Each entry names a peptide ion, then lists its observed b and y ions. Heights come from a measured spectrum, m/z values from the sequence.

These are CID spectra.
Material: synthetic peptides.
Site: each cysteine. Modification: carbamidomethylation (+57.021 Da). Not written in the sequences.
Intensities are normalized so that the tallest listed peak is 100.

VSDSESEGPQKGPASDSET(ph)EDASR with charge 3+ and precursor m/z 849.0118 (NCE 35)
262.151 5 y2
302.135 3 b3
333.188 22 y3
389.167 7 b4
444.161 2 y7²⁺
448.215 28 y4
487.677 9 y8²⁺
518.209 16 b5
545.190 3 y9²⁺
572.759 5 b11²⁺
577.258 29 y5
588.706 7 y10²⁺
601.270 7 b12²⁺
605.241 10 b6
624.225 9 y11²⁺
649.797 5 b13²⁺
672.751 38 y12²⁺
685.315 28 b14²⁺
701.262 45 y13²⁺
728.831 29 b15²⁺
734.284 34 b7
758.272 28 y6
765.309 65 y14²⁺
786.345 43 b16²⁺
791.305 62 b8
829.339 21 y15²⁺
877.865 50 y16²⁺
887.314 9 y7
888.358 7 b9
894.382 12 b18²⁺
906.376 95 y17²⁺
970.897 33 y18²⁺
974.346 50 y8
984.889 3 b19²⁺
1014.413 100 y19²⁺
1016.417 24 b10
1049.410 12 b20²⁺
1078.934 19 y20²⁺
1089.373 29 y9
1106.924 16 b21²⁺
1122.450 41 y21²⁺
1142.442 5 b22²⁺
1144.512 29 b11
1176.405 43 y10
1179.964 29 y22²⁺
1185.958 2 b23²⁺
1201.533 17 b12
1223.480 24 y23²⁺
1247.442 7 y11
1344.495 7 y12
1369.623 9 b14
1401.517 10 y13
1456.655 2 b15

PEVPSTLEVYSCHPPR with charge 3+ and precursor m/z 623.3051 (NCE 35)
227.103 10 b2
326.171 9 b3
369.224 8 y3
458.708 1 y7²⁺
506.283 1 y4
508.243 2 y8²⁺
679.830 2 y11²⁺
723.346 3 y12²⁺
724.388 1 b7
750.345 4 b13²⁺
753.346 2 y6
771.872 100 y13²⁺
821.406 41 y14²⁺
853.430 1 b8
885.928 9 y15²⁺
916.409 3 y7
1015.478 1 y8

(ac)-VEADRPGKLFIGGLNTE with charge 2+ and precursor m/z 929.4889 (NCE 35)
271.129 2 b2
342.166 5 b3
363.151 3 y3
457.193 2 b4
476.235 2 y4
533.257 2 y5
574.819 3 y11²⁺
578.311 3 b10²⁺
590.278 13 y6
613.294 74 b5
623.346 2 y12²⁺
634.854 1 b11²⁺
663.364 2 b12²⁺
691.875 1 b13²⁺
701.396 85 y13²⁺
703.362 19 y7
710.347 3 b6
748.417 7 b14²⁺
758.910 3 y14²⁺
767.368 13 b7
794.428 24 y15²⁺
805.438 53 b15²⁺
850.430 26 y8
855.962 13 b16²⁺
858.949 24 y16²⁺
895.463 44 b8
963.515 8 y9
1008.547 40 b9
1091.609 4 y10
1148.631 3 y11
1155.616 52 b10
1245.684 35 y12
1268.700 100 b11
1325.721 23 b12
1382.743 10 b13
1401.785 4 y13
1495.827 14 b14
1516.812 3 y14
1587.849 2 y15
1609.870 2 b15

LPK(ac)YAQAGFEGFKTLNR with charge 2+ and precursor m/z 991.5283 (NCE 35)
381.250 22 b3
402.246 6 y3
436.237 2 b8²⁺
482.764 5 y8²⁺
503.294 26 y4
544.313 24 b4
556.298 2 y9²⁺
574.293 3 b10²⁺
602.803 6 b11²⁺
615.350 13 b5
620.328 10 y11²⁺
631.389 24 y5
676.338 1 b12²⁺
684.357 5 y12²⁺
719.875 12 y13²⁺
740.385 4 b13²⁺
743.409 12 b6
778.457 4 y6
790.909 4 b14²⁺
801.407 8 y14²⁺
814.446 14 b7
835.478 65 y7
847.451 10 b15²⁺
871.467 9 b8
886.460 51 y15²⁺
934.986 88 y16²⁺
964.521 47 y8
1018.536 11 b9
1111.589 16 y9
1147.578 28 b10
1168.611 100 y10
1204.600 8 b11
1239.648 73 y11
1351.668 19 b12
1367.707 42 y12
1438.744 84 y13
1479.763 17 b13
1580.811 6 b14
1601.807 58 y14
1693.895 11 b15
1771.913 11 y15
1807.938 4 b16

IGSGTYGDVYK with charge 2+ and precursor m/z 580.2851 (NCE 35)
171.113 9 b2
258.145 13 b3
310.176 26 y2
315.166 4 b4
372.682 6 y6²⁺
409.245 32 y3
416.214 9 b5
423.206 6 y7²⁺
495.232 28 y9²⁺
523.743 11 y10²⁺
524.271 15 y4
744.356 100 y6
751.326 11 b8
845.404 38 y7
850.394 9 b9
902.425 40 y8
989.457 85 y9
1013.457 11 b10
1046.479 77 y10

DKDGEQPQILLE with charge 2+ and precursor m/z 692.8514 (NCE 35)
244.129 3 b2
261.145 15 y2
337.143 1 b6²⁺
359.156 2 b3
374.229 10 y3
385.669 1 b7²⁺
416.178 1 b4
487.313 6 y4
506.241 4 b9²⁺
545.220 16 b5
562.783 20 b10²⁺
615.371 6 y5
619.325 100 b11²⁺
635.338 6 y11²⁺
673.279 56 b6
712.424 65 y6
770.332 6 b7
840.483 14 y7
898.390 11 b8
969.525 3 y8
1011.474 30 b9
1026.547 1 y9
1124.558 43 b10
1141.573 7 y10
1237.642 7 b11

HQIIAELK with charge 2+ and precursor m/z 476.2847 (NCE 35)
147.113 6 y1
260.197 65 y2
266.125 26 b2
343.726 1 y6²⁺
379.209 7 b3
389.239 3 y3
407.755 2 y7²⁺
460.277 9 y4
492.293 7 b4
563.330 6 b5
573.361 15 y5
686.445 73 y6
692.373 100 b6
805.457 19 b7
814.503 49 y7

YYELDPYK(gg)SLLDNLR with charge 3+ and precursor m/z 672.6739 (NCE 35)
288.203 1 y2
327.134 13 b2
402.246 7 y3
456.177 9 b3
517.273 23 y4
536.809 8 y8²⁺
569.261 7 b4
593.774 5 b8²⁺
618.341 6 y9²⁺
630.357 51 y5
637.290 4 b9²⁺
684.288 15 b5
693.832 8 b10²⁺
724.381 23 y11²⁺
743.441 6 y6
750.374 3 b11²⁺
781.340 20 b6
830.473 15 y7
845.444 100 y13²⁺
921.451 1 b14²⁺
926.976 13 y14²⁺
944.404 5 b7
1072.611 3 y8

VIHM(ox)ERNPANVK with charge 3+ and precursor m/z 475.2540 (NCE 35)
213.160 4 b2
350.219 3 b3
399.733 2 y7²⁺
448.724 3 b7²⁺
464.254 4 y8²⁺
528.314 2 y5
532.769 3 b9²⁺
537.772 7 y9²⁺
589.790 3 b10²⁺
606.301 100 y10²⁺
639.325 4 b11²⁺
662.843 5 y11²⁺

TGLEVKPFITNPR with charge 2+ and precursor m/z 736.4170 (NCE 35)
272.160 4 b3
401.203 10 b4
422.737 2 y7²⁺
486.785 3 y8²⁺
487.262 7 y4
500.271 12 b5
536.319 2 y9²⁺
600.346 4 y5
628.366 3 b6
657.382 2 y11²⁺
685.893 2 y12²⁺
747.415 3 y6
844.468 100 y7
972.562 24 y8
985.572 4 b9
1071.631 10 y9
1200.662 4 b11

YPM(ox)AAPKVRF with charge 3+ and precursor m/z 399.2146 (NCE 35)
261.123 2 b2
421.256 2 y3
468.260 13 y8²⁺
516.787 100 y9²⁺
646.404 2 y5

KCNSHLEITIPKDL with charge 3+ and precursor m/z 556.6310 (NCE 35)
245.608 1 b4²⁺
247.129 10 y2
293.184 1 y5²⁺
314.137 17 b5²⁺
370.679 25 b6²⁺
375.224 3 y3
400.250 2 y7²⁺
435.200 83 b7²⁺
464.771 25 y8²⁺
472.277 100 y4
490.208 10 b4
491.742 76 b8²⁺
521.313 11 y9²⁺
542.266 30 b9²⁺
585.361 21 y5
589.843 64 y10²⁺
598.808 32 b10²⁺
627.267 36 b5
633.359 2 y11²⁺
647.335 5 b11²⁺
686.408 35 y6
690.380 4 y12²⁺
711.382 15 b12²⁺
740.351 7 b6
768.896 15 b13²⁺
770.395 46 y13²⁺
799.492 28 y7
869.393 9 b7
928.535 20 y8
982.477 3 b8
1041.619 3 y9
1083.525 2 b9
1178.678 2 y10
1196.609 14 b10

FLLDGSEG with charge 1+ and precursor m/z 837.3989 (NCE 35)
261.160 7 b2
292.114 3 y3
349.135 2 y4
374.244 4 b3
464.162 26 y5
489.271 42 b4
546.292 15 b5
577.246 60 y6
633.324 40 b6
690.330 3 y7
762.367 100 b7

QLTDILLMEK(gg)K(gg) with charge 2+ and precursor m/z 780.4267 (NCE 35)
242.150 2 b2
261.156 11 y1
458.225 3 b4
495.276 2 y6²⁺
503.294 29 y2
551.818 4 y7²⁺
571.309 6 b5
609.332 3 y8²⁺
632.336 26 y3
650.352 3 b10²⁺
659.855 3 y9²⁺
684.393 11 b6
716.397 9 y10²⁺
763.377 100 y4
797.477 7 b7
876.461 39 y5
928.517 9 b8
989.545 30 y6
1057.560 8 b9
1102.629 6 y7
1217.656 4 y8
1299.698 11 b10
1318.703 7 y9
1431.788 1 y10